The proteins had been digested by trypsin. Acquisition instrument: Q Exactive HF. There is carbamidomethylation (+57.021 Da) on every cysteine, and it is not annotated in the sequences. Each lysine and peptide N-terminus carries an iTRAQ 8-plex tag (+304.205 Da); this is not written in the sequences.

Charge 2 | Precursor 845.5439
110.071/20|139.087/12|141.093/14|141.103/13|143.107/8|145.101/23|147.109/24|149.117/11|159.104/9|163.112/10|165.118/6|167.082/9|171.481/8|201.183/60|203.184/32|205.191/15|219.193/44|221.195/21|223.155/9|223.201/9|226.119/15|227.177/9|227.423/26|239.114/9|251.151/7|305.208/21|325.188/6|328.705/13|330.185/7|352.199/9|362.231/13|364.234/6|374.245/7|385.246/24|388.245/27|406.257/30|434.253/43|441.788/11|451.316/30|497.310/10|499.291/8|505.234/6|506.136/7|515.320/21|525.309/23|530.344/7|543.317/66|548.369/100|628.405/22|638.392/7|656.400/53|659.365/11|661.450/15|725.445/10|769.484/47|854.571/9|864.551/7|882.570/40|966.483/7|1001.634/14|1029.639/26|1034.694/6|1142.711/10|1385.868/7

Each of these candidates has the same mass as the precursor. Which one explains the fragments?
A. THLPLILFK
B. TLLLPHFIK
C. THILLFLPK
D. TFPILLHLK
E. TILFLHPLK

Answer: C
Matching the b and y ions to the spectrum gives 5 for A, 2 for B, 14 for C, 2 for D and 5 for E.

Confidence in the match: secure
Marked peaks: 110.071 immonium H; 223.155 int(HI-CO); 251.151 int(HI); 364.234 int(HIL); 374.245 int(LLF); 385.246 b4^2+; 406.257 b1; 441.788 b5^2+; 451.316 y1; 515.320 b6^2+; 525.309 b2-H2O; 543.317 b2; 548.369 y2; 628.405 a3; 638.392 b3-H2O; 656.400 b3; 661.450 y3; 769.484 b4; 854.571 a5; 864.551 b5-H2O; 882.570 b5; 1001.634 a6; 1029.639 b6; 1034.694 y6; 1142.711 b7